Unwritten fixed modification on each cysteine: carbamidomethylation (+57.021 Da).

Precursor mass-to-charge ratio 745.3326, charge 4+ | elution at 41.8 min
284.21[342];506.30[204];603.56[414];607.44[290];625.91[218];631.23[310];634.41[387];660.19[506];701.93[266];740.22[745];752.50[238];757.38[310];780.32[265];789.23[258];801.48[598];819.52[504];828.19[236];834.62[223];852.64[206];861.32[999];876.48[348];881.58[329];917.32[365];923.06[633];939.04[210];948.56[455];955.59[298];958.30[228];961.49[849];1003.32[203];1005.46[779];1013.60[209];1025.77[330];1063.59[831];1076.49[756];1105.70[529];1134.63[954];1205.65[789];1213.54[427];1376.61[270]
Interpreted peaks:
* 506.30 = y4
* 634.41 = y5
* 876.48 = y7
* 1005.46 = y8
* 1076.49 = y9
* 1213.54 = y10
* 607.44 = y10(2+)
* 1376.61 = y11
* 789.23 = y13(2+)
* 852.64 = y14(2+)
* 881.58 = y15(2+)
* 961.49 = y16(2+)
* 1025.77 = y18(2+)
* 1105.70 = y19(2+)
* 923.06 = y25(3+)
* 701.93 = b14(2+)
* 752.50 = b15(2+)
Candidate sequences:
1. PN[Deamidated]WGGGAKCGACGKTVYHAEEIQCNGR 80%
Measured neutral mass: 2977.301 Da

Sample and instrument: Derived from Pogona vitticeps. The peptides result from digestion with trypsin. Measurements were performed with Orbitrap Fusion Lumos as the instrument. Expect fragment mass errors of up to 0.5 m/z.